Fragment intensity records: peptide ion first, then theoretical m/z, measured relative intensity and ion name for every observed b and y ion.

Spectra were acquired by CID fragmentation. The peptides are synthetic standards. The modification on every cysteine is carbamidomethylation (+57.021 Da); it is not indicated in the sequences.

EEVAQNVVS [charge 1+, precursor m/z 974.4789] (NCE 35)
358.161 <1> b3, 546.288 <2> y5, 557.257 <4> b5, 617.325 <5> y6, 671.299 <7> b6, 716.394 <4> y7, 770.368 <67> b7, 869.436 <100> b8

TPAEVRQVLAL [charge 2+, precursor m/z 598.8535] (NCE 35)
199.108 <1> b2, 203.139 <9> y2, 270.145 <3> b3, 316.223 <4> y3, 350.229 <2> y6^2, 391.711 <6> b7^2, 399.187 <6> b4, 441.246 <20> b8^2
498.256 <59> b5, 533.306 <100> b10^2, 543.350 <2> y5, 548.330 <12> y10^2, 654.357 <3> b6, 699.451 <6> y6, 782.416 <4> b7, 798.520 <7> y7
881.484 <17> b8, 927.562 <4> y8, 994.568 <28> b9, 998.599 <4> y9, 1065.605 <4> b10

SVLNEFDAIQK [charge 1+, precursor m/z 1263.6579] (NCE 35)
388.255 <3> y3, 414.235 <4> b4, 459.293 <100> y4, 543.277 <7> b5, 574.320 <32> y5, 690.346 <24> b6, 721.388 <60> y6, 805.373 <6> b7
850.430 <17> y7, 876.410 <41> b8, 964.473 <46> y8, 989.494 <61> b9, 1077.557 <62> y9, 1117.552 <22> b10, 1176.626 <3> y10

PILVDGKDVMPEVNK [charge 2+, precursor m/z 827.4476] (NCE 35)
261.156 <6> y2, 324.228 <19> b3, 360.224 <10> y3, 419.737 <3> b8^2, 423.297 <9> b4, 466.231 <1> y8^2, 489.267 <4> y4, 538.324 <26> b5
558.790 <4> y10^2, 583.318 <3> b11^2, 586.320 <82> y5, 595.345 <18> b6, 616.303 <6> y11^2, 647.839 <6> b12^2, 665.837 <9> y12^2, 697.373 <9> b13^2
717.360 <34> y6, 722.379 <60> y13^2, 723.440 <19> b7, 754.395 <16> b14^2, 778.921 <9> y14^2, 816.428 <12> y7, 838.467 <8> b8, 931.455 <43> y8
937.535 <29> b9, 1059.550 <16> y9, 1068.576 <100> b10, 1116.572 <49> y10, 1165.629 <5> b11, 1231.599 <51> y11, 1294.671 <16> b12, 1330.667 <29> y12
1393.740 <21> b13, 1443.751 <9> y13, 1507.782 <5> b14

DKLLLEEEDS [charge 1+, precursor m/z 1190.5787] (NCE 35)
357.213 <1> b3, 470.297 <7> b4, 583.381 <19> b5, 608.205 <1> y5, 712.424 <24> b6, 721.289 <5> y6, 834.373 <6> y7, 841.467 <25> b7
947.457 <6> y8, 970.509 <47> b8, 1075.552 <23> y9, 1085.536 <100> b9

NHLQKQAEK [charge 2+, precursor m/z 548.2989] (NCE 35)
252.109 <56> b2, 276.155 <6> y2, 347.193 <22> y3, 365.193 <44> b3, 366.206 <6> y6^2, 475.251 <39> y4, 491.277 <50> y8^2, 493.252 <22> b4
603.346 <22> y5, 621.347 <11> b5, 731.405 <61> y6, 749.405 <6> b6, 820.442 <17> b7, 844.489 <100> y7, 949.485 <33> b8

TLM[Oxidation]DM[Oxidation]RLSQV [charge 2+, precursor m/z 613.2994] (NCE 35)
215.139 <9> b2, 246.145 <13> y2, 333.177 <16> y3, 362.174 <5> b3, 446.261 <6> y4, 447.215 <24> b7^2, 477.201 <10> b4, 490.731 <9> b8^2
506.234 <70> y8^2, 554.760 <100> b9^2, 562.776 <7> y9^2, 602.362 <9> y5, 624.237 <2> b5, 749.397 <14> y6, 780.338 <12> b6, 864.424 <35> y7
893.422 <57> b7, 980.454 <49> b8, 1011.460 <39> y8, 1108.513 <2> b9

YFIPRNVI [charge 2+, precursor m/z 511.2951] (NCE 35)
311.139 <63> b2, 356.229 <7> y6^2, 424.223 <33> b3, 445.748 <19> b7^2, 501.314 <5> y4, 598.367 <100> y5, 711.451 <40> y6, 858.520 <2> y7
890.488 <8> b7

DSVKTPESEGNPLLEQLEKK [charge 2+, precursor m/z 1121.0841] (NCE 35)
404.250 <2> y3, 430.230 <5> b4, 517.334 <4> y4, 531.277 <20> b5, 628.330 <5> b6, 645.393 <7> y5, 742.901 <3> y13^2, 757.373 <6> b7
774.436 <13> y6, 807.423 <1> y14^2, 844.405 <1> b8, 855.949 <9> y15^2, 887.520 <10> y7, 906.473 <22> y16^2, 919.463 <3> b17^2, 970.520 <27> y17^2
973.447 <8> b9, 983.984 <3> b18^2, 1000.604 <2> y8, 1020.055 <9> y18^2, 1030.469 <3> b10, 1048.031 <8> b19^2, 1063.571 <100> y19^2, 1097.656 <38> y9
1144.512 <12> b11, 1211.699 <5> y10, 1268.721 <24> y11, 1354.649 <4> b13, 1397.763 <6> y12, 1467.733 <9> b14, 1484.796 <20> y13, 1596.775 <12> b15
1613.838 <3> y14, 1710.891 <100> y15, 1724.834 <3> b16, 1811.938 <22> y16, 1837.918 <4> b17, 1966.960 <8> b18

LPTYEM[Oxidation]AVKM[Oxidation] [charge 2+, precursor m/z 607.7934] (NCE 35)
211.144 <4> b2, 294.148 <33> y2, 312.192 <4> b3, 370.669 <1> y6^2, 393.217 <10> y3, 452.201 <3> y7^2, 464.254 <9> y4, 475.255 <5> b4
502.725 <11> y8^2, 525.270 <3> b9^2, 551.251 <100> y9^2, 611.289 <3> y5, 740.332 <21> y6, 751.333 <6> b6, 822.370 <13> b7, 903.395 <27> y7
921.439 <64> b8, 1004.443 <31> y8, 1049.534 <42> b9, 1101.495 <5> y9

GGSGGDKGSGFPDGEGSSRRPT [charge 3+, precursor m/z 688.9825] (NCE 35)
217.118 <2> y2, 373.219 <1> y3, 380.665 <16> b10^2, 431.152 <4> b6, 445.228 <1> y8^2, 473.739 <100> y9^2, 502.725 <1> b12^2, 531.252 <2> y10^2
559.247 <4> b7, 560.239 <1> b13^2, 579.779 <10> y11^2, 616.269 <4> b8, 653.313 <4> y12^2, 681.823 <2> y13^2, 703.301 <3> b9, 725.339 <14> y14^2
753.850 <61> y15^2, 760.322 <3> b10, 817.898 <24> y16^2, 875.411 <5> y17^2, 889.449 <4> y8, 903.922 <5> y18^2, 907.390 <7> b11, 924.915 <3> b20^2
932.433 <4> y19^2, 946.470 <3> y9, 1119.470 <18> b13, 1305.534 <2> b15

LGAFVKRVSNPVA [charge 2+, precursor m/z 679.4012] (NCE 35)
242.150 <4> b3, 286.176 <18> y3, 389.218 <5> b4, 400.219 <4> y4, 436.279 <2> b8^2, 479.795 <2> b9^2, 485.296 <2> y9^2, 488.287 <8> b5
536.817 <15> b10^2, 558.830 <7> y10^2, 585.343 <31> b11^2, 586.320 <8> y6, 594.348 <7> y11^2, 616.382 <4> b6, 622.859 <11> y12^2, 634.877 <100> b12^2
742.421 <18> y7, 772.483 <9> b7, 870.516 <29> y8, 871.551 <26> b8, 958.583 <14> b9, 969.584 <15> y9, 1072.626 <56> b10, 1116.652 <3> y10